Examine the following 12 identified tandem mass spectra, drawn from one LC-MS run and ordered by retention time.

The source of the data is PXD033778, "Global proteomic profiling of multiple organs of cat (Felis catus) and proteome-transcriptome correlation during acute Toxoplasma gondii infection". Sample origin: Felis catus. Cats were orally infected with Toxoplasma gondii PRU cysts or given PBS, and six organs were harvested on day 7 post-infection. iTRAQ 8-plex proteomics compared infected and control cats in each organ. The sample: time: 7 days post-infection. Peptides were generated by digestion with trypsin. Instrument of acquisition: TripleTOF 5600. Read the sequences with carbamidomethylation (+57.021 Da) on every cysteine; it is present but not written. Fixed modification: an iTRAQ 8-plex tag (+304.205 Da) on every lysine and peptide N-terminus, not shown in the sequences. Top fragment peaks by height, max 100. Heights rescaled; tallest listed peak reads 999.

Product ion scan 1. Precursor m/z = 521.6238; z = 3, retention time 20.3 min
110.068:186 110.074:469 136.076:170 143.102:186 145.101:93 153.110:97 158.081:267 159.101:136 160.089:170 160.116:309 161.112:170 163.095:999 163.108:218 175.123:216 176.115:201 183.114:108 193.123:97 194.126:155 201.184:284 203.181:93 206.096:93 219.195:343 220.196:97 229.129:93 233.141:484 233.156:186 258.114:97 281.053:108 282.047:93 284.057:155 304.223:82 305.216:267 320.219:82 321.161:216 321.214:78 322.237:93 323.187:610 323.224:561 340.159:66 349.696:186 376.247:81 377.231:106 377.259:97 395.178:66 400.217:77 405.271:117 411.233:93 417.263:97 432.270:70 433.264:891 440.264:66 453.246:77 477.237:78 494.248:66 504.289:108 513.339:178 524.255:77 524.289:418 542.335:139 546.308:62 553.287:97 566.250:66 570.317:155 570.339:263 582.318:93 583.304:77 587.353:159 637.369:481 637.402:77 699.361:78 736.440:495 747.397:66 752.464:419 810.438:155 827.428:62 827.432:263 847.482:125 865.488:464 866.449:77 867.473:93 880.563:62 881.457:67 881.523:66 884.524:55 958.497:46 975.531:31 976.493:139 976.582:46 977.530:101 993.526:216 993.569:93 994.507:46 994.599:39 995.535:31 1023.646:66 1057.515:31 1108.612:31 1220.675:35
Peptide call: QHQEVISVYR - very high, 98%
Labelled peaks:
524.289,y4+
637.369,y5+
736.440,y6+
865.488,y7+
993.526,y8+
433.264,b1+
570.339,b2+
349.696,b3++
827.432,b4+
321.161,y2-NH3+
847.482,y7-H2O+
975.531,y8-H2O+
976.493,y8-NH3+
1108.612,b7-H2O+
405.271,a1+
542.335,a2+
136.076,Imm-Y
305.216,whole tag

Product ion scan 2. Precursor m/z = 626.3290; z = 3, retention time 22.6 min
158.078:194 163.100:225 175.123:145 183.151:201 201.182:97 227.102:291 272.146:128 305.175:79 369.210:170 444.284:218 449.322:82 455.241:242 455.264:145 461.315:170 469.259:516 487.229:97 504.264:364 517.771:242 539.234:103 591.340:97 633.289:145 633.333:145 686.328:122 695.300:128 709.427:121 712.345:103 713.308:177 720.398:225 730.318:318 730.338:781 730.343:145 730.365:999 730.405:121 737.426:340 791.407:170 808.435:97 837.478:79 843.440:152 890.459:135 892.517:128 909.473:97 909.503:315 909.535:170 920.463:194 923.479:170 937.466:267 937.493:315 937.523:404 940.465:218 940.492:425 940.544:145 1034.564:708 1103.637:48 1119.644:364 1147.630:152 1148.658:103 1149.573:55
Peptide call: RFEAEPLPENTNR - very high, 99%
Labelled peaks:
633.289,y5+
730.343,y6+
843.440,y7+
940.492,y8+
461.315,b1+
737.426,b3+
369.210,b3++
937.493,b5+
469.259,b5++
1034.564,b6+
1147.630,b7+
487.229,y4-NH3+
712.345,y6-H2O+
713.308,y6-NH3+
720.398,b3-NH3+
920.463,b5-NH3+
709.427,a3+
1119.644,a7+

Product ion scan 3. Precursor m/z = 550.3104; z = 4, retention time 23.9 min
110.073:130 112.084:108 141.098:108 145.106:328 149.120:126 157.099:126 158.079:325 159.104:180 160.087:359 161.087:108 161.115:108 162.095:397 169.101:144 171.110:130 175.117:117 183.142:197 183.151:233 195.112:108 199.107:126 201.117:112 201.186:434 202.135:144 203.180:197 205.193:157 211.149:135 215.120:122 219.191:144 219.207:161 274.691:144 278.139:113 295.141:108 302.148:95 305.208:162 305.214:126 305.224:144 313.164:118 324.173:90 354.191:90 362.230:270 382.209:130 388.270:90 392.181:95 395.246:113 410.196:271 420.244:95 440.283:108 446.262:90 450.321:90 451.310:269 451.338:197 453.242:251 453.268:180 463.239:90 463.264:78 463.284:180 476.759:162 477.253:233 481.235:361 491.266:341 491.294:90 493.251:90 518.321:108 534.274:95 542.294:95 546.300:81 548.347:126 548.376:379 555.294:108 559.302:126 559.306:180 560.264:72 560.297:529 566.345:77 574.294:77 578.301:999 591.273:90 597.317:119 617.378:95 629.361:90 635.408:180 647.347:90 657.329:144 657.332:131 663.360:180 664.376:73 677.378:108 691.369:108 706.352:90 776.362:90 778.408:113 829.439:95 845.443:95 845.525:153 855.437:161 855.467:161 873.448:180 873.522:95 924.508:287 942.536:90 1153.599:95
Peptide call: GESPPTPPSQAPISPK - very high, 99%
Labelled peaks:
451.310,y1+
548.376,y2+
274.691,y2++
635.408,y3+
845.525,y5+
566.345,y8++
362.230,b1+
491.266,b2+
578.301,b3+
873.448,b6+
617.378,y3-H2O+
560.297,b3-H2O+
657.332,b4-H2O+
855.437,b6-H2O+
463.284,a2+
410.196,internal-PPSQ
481.235,internal-PPSQA
305.208,whole tag

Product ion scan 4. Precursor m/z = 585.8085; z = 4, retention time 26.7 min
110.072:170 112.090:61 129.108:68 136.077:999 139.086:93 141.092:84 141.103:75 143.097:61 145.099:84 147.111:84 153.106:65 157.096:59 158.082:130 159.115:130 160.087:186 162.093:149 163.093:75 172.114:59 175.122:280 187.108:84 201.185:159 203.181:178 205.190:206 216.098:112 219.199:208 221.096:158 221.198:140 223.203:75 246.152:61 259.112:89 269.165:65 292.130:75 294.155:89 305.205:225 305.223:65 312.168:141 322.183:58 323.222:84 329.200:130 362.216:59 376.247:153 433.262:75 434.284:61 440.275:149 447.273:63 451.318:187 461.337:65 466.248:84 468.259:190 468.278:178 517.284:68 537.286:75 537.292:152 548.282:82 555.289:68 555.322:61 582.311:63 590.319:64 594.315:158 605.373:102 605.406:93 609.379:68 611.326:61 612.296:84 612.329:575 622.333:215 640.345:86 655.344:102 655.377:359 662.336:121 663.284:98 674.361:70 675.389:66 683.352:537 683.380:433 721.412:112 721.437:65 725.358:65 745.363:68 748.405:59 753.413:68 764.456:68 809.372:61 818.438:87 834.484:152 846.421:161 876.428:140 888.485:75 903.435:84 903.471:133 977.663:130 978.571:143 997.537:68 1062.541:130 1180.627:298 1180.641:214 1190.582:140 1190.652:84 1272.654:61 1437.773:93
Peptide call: YSGAYGASVSDEELKR - high, 90%
Labelled peaks:
175.122,y1+
978.571,y5+
1180.641,y7+
640.345,y8++
1437.773,y10+
468.278,b1+
612.329,b3+
683.352,b4+
846.421,b5+
903.435,b6+
582.311,y7-NH3++
537.292,b2-H2O+
594.315,b3-H2O+
440.275,a1+
216.098,internal-SGA
136.077,Imm-Y

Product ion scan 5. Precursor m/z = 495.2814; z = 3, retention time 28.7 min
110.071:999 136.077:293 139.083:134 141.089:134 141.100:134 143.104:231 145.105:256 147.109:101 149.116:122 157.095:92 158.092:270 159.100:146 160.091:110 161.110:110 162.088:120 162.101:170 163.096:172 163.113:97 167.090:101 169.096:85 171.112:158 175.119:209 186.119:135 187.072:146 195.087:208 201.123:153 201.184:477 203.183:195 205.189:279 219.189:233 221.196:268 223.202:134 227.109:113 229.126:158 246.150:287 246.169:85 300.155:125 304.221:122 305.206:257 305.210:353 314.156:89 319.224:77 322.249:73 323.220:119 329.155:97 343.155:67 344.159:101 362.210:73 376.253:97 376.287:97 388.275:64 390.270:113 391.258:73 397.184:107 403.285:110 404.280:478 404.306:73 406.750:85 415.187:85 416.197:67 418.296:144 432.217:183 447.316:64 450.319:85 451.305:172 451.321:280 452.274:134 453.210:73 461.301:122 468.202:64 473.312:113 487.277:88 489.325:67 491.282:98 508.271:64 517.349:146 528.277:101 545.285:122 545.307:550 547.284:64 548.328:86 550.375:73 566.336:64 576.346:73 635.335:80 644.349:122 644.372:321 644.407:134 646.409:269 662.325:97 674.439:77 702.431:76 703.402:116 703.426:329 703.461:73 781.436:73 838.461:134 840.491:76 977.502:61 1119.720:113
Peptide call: VLEGHVLGEAR - high, 90%
Labelled peaks:
175.119,y1+
432.217,y4+
545.307,y5+
644.372,y6+
781.436,y7+
838.461,y8+
404.280,b1+
646.409,b3+
703.426,b4+
840.491,b5+
158.092,y1-NH3+
229.126,y2-NH3+
415.187,y4-NH3+
528.277,y5-NH3+
376.287,a1+
300.155,internal-LEG
110.071,Imm-H

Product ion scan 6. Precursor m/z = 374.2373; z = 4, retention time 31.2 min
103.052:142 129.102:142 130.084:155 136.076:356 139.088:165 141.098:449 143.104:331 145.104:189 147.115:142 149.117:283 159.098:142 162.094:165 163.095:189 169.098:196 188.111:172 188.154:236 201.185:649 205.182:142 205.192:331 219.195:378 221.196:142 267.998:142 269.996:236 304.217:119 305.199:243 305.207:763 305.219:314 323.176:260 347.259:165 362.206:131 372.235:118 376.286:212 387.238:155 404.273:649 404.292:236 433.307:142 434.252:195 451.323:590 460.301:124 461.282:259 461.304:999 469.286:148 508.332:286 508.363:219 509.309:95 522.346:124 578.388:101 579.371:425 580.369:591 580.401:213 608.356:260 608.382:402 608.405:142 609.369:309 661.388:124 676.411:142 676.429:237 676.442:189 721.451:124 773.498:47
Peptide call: VGFLPPAGK - very high, 99%
Labelled peaks:
451.323,y1+
508.332,y2+
579.371,y3+
676.429,y4+
387.238,y5++
461.304,b2+
608.382,b3+
721.451,b4+
376.286,a1+
433.307,a2+
580.369,a3+

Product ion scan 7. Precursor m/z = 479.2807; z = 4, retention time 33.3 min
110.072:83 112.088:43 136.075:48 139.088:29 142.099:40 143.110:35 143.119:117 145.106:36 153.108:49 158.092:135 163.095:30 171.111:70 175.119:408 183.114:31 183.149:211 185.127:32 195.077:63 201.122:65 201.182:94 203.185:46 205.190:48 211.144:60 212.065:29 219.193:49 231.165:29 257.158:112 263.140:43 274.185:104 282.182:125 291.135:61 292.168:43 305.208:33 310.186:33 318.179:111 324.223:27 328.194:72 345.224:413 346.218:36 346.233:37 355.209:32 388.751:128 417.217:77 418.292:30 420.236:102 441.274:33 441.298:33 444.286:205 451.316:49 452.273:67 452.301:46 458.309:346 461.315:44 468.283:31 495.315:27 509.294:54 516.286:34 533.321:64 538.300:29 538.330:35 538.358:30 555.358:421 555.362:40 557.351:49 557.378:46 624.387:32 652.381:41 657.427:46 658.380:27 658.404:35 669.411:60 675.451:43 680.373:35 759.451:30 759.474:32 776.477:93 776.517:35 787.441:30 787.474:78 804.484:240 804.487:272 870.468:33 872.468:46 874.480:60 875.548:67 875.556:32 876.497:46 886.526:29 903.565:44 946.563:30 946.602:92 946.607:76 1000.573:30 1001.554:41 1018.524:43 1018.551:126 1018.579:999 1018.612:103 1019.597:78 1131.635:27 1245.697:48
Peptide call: RLTEVDLNNPIAVR - very high, 99%
Labelled peaks:
175.119,y1+
274.185,y2+
345.224,y3+
458.309,y4+
555.362,y5+
669.411,y6+
461.315,b1+
675.451,b3+
804.487,b4+
903.565,b5+
452.273,b5++
1018.579,b6+
1245.697,b8+
680.373,b9++
158.092,y1-NH3+
257.158,y2-NH3+
328.194,y3-NH3+
441.274,y4-NH3+
538.330,y5-NH3+
652.381,y6-NH3+
557.378,b2-NH3+
657.427,b3-H2O+
787.474,b4-NH3+
886.526,b5-NH3+
1000.573,b6-H2O+
1001.554,b6-NH3+
875.556,a5+
143.119,internal-AV-CO
171.111,internal-AV
183.149,internal-PI-CO
185.127,internal-IA
211.144,internal-PI
282.182,internal-PIA
112.088,Imm-R-NH3

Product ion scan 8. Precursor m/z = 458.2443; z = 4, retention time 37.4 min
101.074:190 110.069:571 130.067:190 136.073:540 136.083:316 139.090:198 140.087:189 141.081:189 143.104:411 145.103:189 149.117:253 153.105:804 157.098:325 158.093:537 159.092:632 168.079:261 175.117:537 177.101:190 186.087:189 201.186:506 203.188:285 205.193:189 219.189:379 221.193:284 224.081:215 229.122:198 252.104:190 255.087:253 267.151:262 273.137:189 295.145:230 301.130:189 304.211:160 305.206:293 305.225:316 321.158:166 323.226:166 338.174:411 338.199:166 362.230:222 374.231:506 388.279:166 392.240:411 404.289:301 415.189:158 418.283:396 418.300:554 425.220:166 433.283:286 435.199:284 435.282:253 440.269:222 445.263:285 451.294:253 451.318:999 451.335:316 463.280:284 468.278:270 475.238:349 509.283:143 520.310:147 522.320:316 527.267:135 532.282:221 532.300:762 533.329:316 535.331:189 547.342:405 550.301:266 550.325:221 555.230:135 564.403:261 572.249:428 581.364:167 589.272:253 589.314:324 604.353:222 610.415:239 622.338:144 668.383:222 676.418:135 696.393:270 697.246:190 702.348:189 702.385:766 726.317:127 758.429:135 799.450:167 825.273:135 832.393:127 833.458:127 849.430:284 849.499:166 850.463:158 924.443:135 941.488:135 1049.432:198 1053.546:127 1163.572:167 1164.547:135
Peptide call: SASVQGFFLNHYR - very high, 99%
Labelled peaks:
175.117,y1+
338.174,y2+
475.238,y3+
589.272,y4+
295.145,y4++
849.430,y6+
425.220,y6++
1053.546,y8+
527.267,y8++
392.240,b1+
463.280,b2+
550.301,b3+
158.093,y1-NH3+
321.158,y2-NH3+
572.249,y4-NH3+
832.393,y6-NH3+
1164.547,y9-NH3+
445.263,b2-H2O+
532.300,b3-H2O+
435.282,a2+
522.320,a3+
110.069,Imm-H
136.073,Imm-Y

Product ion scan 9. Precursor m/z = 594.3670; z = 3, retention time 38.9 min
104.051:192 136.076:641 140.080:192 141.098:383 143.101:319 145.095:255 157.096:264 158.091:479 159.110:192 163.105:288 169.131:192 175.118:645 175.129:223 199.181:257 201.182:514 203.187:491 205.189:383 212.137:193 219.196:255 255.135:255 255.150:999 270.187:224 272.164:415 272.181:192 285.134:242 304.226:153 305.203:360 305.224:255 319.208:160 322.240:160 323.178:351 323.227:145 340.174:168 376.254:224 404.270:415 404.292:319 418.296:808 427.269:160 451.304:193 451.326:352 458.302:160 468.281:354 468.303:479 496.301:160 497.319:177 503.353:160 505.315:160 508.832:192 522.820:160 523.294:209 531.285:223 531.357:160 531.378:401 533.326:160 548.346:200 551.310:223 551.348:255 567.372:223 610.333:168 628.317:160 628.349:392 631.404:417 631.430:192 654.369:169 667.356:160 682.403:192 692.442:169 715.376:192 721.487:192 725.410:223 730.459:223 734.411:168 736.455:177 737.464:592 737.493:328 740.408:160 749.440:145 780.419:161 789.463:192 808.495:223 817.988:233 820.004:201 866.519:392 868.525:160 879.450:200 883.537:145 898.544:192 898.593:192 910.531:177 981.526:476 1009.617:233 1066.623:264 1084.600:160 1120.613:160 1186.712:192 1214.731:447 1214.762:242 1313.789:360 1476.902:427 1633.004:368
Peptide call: LLIRDEGLVPVPR - very high, 99%
Labelled peaks:
175.118,y1+
737.464,y7+
866.519,y8+
981.526,y9+
682.403,y12++
418.296,b1+
531.378,b2+
458.302,b5++
522.820,b6++
1214.731,b8+
1313.789,b9+
158.091,y1-NH3+
255.150,y2-NH3+
1120.613,y10-NH3+

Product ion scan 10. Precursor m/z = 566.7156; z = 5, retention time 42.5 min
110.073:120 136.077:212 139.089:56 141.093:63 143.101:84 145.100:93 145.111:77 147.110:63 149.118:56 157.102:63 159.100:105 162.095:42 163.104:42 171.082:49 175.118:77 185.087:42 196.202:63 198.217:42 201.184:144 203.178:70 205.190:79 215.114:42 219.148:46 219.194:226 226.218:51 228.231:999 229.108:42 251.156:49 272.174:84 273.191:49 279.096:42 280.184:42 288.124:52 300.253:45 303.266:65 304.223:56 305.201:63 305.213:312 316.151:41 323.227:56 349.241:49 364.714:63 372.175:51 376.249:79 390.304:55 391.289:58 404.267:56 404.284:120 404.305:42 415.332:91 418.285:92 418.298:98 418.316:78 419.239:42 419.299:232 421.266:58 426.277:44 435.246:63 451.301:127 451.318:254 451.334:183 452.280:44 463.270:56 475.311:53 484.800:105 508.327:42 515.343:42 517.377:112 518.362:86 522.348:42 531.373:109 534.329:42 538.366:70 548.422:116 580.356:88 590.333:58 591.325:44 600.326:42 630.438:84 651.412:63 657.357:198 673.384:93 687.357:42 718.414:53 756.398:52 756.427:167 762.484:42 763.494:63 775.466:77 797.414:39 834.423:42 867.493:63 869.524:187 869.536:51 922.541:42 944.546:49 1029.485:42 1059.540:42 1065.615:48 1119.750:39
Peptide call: GTHGVIVVYDVTSAESFVNVK - high, 90%
Labelled peaks:
451.318,y1+
763.494,y4+
657.357,b4+
756.427,b5+
869.524,b6+
484.800,b7++
534.329,b8++
673.384,b10++
590.333,y8-H2O++
110.073,Imm-H
136.077,Imm-Y
305.213,whole tag

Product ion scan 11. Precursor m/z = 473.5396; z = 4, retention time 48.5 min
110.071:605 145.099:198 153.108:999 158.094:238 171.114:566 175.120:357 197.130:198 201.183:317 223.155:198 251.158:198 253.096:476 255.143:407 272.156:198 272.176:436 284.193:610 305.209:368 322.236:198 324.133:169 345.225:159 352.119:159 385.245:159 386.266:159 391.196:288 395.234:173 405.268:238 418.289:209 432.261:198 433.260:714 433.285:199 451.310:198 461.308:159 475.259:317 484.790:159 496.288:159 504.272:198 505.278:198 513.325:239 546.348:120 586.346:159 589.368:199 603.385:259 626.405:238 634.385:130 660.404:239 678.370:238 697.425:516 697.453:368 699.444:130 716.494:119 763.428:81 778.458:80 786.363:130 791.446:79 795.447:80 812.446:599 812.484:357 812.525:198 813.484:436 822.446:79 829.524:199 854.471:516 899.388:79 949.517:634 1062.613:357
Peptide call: QLGLLLHDAIQIPR - very high, 99%
Labelled peaks:
175.120,y1+
272.176,y2+
513.325,y4+
626.405,y5+
697.425,y6+
949.517,y8+
475.259,y8++
1062.613,y9+
546.348,b2+
603.385,b3+
158.094,y1-NH3+
255.143,y2-NH3+
496.288,y4-NH3+
795.447,y7-NH3+
586.346,b3-NH3+
699.444,b4-NH3+
812.525,b5-NH3+
324.133,internal-HDA
110.071,Imm-H

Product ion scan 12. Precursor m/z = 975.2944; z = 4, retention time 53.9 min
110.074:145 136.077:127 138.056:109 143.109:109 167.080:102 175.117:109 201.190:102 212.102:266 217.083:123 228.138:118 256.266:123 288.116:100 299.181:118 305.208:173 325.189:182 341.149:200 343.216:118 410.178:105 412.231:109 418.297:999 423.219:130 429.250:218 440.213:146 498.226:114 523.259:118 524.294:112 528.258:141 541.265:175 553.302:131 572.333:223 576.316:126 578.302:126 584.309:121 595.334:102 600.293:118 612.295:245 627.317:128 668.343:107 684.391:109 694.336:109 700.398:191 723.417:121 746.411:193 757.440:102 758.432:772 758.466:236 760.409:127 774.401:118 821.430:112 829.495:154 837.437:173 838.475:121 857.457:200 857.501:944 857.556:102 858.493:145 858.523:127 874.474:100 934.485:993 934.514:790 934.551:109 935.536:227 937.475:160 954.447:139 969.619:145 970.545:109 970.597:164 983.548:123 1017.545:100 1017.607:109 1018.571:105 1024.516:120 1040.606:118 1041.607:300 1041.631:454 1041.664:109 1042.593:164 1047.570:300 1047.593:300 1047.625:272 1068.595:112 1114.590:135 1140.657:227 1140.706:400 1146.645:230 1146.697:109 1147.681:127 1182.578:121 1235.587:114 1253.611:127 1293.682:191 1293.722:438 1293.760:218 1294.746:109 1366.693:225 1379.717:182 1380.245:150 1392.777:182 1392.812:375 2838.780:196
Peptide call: LPENVIAVPNLSEAVQDADLLVFVIPHQFIHR - high, 90%
Labelled peaks:
175.117,y1+
572.333,y4+
700.398,y5+
837.437,y6+
934.514,y7+
1047.593,y8+
524.294,y8++
1146.645,y9+
1293.722,y10+
1392.777,y11+
1379.717,y24++
1047.570,y28+++
418.297,b1+
758.432,b4+
857.501,b5+
970.597,b6+
1041.631,b7+
1140.706,b8+
858.493,y14-H2O++
325.189,internal-PNL
440.213,internal-PENV
612.295,internal-PNLSEA
110.074,Imm-H